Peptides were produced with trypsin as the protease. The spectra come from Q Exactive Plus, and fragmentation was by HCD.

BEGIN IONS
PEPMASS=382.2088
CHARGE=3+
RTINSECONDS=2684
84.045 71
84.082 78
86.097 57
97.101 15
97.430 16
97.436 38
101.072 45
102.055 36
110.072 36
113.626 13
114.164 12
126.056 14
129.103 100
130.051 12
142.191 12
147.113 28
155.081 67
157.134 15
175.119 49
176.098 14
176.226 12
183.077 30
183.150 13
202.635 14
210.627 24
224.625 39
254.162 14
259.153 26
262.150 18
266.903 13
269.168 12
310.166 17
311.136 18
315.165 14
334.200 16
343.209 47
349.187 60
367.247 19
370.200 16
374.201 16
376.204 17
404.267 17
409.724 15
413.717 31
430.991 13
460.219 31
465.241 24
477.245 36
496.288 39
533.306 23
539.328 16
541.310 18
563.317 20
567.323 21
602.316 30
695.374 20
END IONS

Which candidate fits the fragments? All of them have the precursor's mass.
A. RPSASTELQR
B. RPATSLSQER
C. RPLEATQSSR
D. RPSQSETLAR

C = RPLEATQSSR. The b and y ions that match come to 2 for A, 2 for B, 8 for C and 2 for D.

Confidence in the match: very high, 99%
What each peak is:
y1	175.119
y2	262.150
y3	349.187
y4	477.245
b2	254.162
b3	367.247
b4	496.288
b5	567.323
y4-NH3	460.219
a5	539.328
prec-H2O+++	376.204
imm(E-H2O)	84.045
imm(L/I)	86.097
imm(Q)	101.072
imm(E)	102.055